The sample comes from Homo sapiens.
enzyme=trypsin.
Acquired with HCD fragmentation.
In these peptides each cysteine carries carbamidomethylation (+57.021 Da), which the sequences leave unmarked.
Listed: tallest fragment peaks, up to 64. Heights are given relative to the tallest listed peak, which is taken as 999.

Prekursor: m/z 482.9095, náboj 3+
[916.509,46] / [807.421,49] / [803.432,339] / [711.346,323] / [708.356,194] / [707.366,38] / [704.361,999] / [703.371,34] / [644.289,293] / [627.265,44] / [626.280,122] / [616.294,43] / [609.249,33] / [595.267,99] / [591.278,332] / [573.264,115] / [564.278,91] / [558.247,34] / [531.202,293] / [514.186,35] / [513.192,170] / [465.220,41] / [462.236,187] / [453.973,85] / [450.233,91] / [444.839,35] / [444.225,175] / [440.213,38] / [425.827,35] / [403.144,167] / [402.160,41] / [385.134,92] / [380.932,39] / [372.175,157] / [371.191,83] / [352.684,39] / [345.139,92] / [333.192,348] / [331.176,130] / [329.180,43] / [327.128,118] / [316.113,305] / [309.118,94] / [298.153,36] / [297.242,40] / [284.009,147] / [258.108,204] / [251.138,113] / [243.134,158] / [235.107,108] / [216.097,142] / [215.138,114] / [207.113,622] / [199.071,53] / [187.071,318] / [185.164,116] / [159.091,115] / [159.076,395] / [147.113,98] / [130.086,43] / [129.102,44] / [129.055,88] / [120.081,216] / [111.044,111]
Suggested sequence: DAESQLVLQ(+0.98)EWK (prob. 99%)
Mods: deamidation on Q9
Monoisotopic mass: 1445.7038 Da
Mass error: +2.0 ppm
Intensity explained: 63%
Bond coverage: 10 of 11
Organism: Homo sapiens
Neutral mass: 1445.707 Da
Annotated peaks:
[916.509,46] "y7" / [807.421,49] "?" / [803.432,339] "y6" / [711.346,323] "?" / [708.356,194] "?" / [707.366,38] "?" / [704.361,999] "y5" / [703.371,34] "?" / [644.289,293] "b6" / [627.265,44] "b6-NH3" / [626.280,122] "b6-H2O" / [616.294,43] "a6" / [609.249,33] "?" / [595.267,99] "?" / [591.278,332] "y4" / [573.264,115] "y4-H2O" / [564.278,91] "?" / [558.247,34] "?" / [531.202,293] "b5" / [514.186,35] "?" / [513.192,170] "b5-H2O" / [465.220,41] "?" / [462.236,187] "y3" / [453.973,85] "?" / [450.233,91] "?" / [444.839,35] "?" / [444.225,175] "y3-H2O" / [440.213,38] "?" / [425.827,35] "?" / [403.144,167] "b4" / [402.160,41] "?" / [385.134,92] "b4-H2O" / [380.932,39] "?" / [372.175,157] "internal-LQ(+0.98)E" / [371.191,83] "?" / [352.684,39] "y5^2" / [345.139,92] "internal-ESQ" / [333.192,348] "y2" / [331.176,130] "?" / [329.180,43] "internal-SQL" / [327.128,118] "internal-ESQ-H2O" / [316.113,305] "b3" / [309.118,94] "?" / [298.153,36] "?" / [297.242,40] "?" / [284.009,147] "?" / [258.108,204] "?" / [251.138,113] "?" / [243.134,158] "internal-LQ(+0.98)" / [235.107,108] "?" / [216.097,142] "internal-SQ" / [215.138,114] "internal-LQ(+0.98)-CO" / [207.113,622] "?" / [199.071,53] "?" / [187.071,318] "b2" / [185.164,116] "?" / [159.091,115] "immonium W" / [159.076,395] "a2" / [147.113,98] "y1" / [130.086,43] "y1-NH3" / [129.102,44] "y1-H2O" / [129.055,88] "?" / [120.081,216] "?" / [111.044,111] "?"